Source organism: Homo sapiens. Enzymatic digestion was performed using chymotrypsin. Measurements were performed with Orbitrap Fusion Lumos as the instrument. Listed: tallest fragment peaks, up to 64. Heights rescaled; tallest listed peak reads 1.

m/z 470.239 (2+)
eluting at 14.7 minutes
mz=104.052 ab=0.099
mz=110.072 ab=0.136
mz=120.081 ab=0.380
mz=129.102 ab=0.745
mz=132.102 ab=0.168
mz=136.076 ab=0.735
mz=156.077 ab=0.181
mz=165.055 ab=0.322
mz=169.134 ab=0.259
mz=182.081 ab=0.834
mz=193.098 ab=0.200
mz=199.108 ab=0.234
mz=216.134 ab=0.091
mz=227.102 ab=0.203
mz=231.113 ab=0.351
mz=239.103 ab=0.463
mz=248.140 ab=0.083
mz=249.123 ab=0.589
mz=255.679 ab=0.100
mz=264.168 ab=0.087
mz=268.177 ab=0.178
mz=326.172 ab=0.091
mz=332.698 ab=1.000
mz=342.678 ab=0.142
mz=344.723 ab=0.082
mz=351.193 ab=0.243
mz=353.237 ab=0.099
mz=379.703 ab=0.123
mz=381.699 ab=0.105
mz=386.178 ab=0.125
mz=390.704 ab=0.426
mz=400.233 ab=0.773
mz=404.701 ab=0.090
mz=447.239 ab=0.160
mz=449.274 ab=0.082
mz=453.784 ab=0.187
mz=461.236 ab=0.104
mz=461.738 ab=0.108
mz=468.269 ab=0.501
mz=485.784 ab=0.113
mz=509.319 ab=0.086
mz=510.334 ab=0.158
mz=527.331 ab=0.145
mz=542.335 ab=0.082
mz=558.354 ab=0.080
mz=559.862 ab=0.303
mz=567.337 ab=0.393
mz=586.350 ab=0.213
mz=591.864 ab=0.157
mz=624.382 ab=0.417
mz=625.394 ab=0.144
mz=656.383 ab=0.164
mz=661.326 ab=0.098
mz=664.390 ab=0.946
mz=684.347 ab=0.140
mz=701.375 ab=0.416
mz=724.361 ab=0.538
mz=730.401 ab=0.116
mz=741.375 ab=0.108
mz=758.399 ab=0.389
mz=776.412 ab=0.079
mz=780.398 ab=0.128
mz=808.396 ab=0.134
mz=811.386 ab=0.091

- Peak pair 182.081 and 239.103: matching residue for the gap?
  The gap equals 57.022 and corresponds to glycine (G), which has a residue mass of 57.021.

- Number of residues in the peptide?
  Peptide length = 8 residues.

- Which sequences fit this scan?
  1. KRLGMDGY 0.99

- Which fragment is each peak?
  182.081 → y1
239.103 → y2
586.350 → b5
701.375 → b6
351.193 → b6++
758.399 → b7
379.703 → b7++
268.177 → b2-NH3
684.347 → b6-NH3
342.678 → b6-NH3++
741.375 → b7-NH3
558.354 → a5
730.401 → a7
461.236 → prec-H2O++
104.052 → M immonium
136.076 → Y immonium
461.738 → prec-H2O++ M+1

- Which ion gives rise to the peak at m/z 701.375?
  m/z 701.375 represents b6, namely the first 6 residues (KRLGMD), charge 1+.

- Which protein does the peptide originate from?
  Lysozyme C (LYZ, P61626), residues 31 to 38.

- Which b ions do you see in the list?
  b5, b6 and b7.